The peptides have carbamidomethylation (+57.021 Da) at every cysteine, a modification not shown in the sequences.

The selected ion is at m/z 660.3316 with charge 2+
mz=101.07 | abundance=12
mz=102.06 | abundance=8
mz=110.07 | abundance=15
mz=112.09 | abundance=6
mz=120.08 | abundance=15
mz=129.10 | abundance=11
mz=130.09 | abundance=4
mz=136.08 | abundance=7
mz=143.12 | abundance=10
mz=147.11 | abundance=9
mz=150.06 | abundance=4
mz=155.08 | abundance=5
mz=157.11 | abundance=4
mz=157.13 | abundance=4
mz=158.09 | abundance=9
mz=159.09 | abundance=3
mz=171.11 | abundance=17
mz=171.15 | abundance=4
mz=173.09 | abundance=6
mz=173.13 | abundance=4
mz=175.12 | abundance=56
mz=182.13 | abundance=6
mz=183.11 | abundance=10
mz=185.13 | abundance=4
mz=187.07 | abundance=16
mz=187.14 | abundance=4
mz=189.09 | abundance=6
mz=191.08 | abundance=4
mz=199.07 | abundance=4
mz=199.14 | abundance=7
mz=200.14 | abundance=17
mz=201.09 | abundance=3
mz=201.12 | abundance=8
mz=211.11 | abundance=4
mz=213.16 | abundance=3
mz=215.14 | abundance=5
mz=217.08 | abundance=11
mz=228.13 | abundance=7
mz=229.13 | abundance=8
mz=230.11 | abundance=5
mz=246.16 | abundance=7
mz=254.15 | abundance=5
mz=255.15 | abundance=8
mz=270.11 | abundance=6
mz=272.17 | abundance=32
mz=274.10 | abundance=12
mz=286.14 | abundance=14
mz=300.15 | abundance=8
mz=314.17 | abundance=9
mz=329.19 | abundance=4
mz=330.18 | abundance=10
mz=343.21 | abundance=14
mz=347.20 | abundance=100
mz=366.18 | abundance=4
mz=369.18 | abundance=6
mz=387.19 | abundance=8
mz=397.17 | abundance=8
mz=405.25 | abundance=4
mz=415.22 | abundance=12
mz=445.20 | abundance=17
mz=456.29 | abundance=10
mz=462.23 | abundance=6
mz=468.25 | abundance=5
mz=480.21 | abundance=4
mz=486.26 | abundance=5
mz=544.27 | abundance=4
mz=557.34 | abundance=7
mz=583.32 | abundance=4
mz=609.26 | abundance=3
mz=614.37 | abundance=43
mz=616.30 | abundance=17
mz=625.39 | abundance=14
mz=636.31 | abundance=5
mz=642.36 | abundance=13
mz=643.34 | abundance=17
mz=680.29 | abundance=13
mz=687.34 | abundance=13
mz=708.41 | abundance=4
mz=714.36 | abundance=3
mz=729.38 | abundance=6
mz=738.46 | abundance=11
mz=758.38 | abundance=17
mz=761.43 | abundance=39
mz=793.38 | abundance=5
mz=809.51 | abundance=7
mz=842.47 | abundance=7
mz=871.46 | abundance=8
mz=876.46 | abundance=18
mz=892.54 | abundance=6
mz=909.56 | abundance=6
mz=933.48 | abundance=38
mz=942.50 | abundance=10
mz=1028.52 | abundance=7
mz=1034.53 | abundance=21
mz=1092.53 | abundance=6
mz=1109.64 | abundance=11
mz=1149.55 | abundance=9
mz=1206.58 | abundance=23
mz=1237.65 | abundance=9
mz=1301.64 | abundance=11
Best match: LGDTGDFGTLAPR
How sure: very high
Modifications: none | Formula: C57H90N16O20 | Monoisotopic mass: 1318.6517 Da | Explained intensity: 38% | Bond coverage: 12 of 12 | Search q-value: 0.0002 | Organism: Streptomyces rimosus | Order not fixed by the main ion series: none
Fragment ions: imm(R-NH3) = 112.09 | imm(F) = 120.08 | a2 = 143.12 | y1-H2O = 157.11 | y1-NH3 = 158.09 | b2 = 171.11 | y1 = 175.12 | y2-NH3 = 255.15 | y2 = 272.17 | int GDT = 274.10 | b3 = 286.14 | y3 = 343.21 | b4-H2O = 369.18 | b4 = 387.19 | y4 = 456.29 | y5 = 557.34 | y6 = 614.37 | y7 = 761.43 | y8 = 876.46 | y9 = 933.48 | y10 = 1034.53 | y11 = 1149.55 | y12 = 1206.58

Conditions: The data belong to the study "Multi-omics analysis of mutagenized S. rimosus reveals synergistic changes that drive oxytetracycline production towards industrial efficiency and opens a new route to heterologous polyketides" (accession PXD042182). Sample origin: Streptomyces rimosus subsp. rimosus. Sample details: material: cells. Cleaved with trypsin. Measurements were performed with Q Exactive HF as the instrument. Peaks come from MaxQuant's processed lists, in which most multiply charged fragments are given as 1+.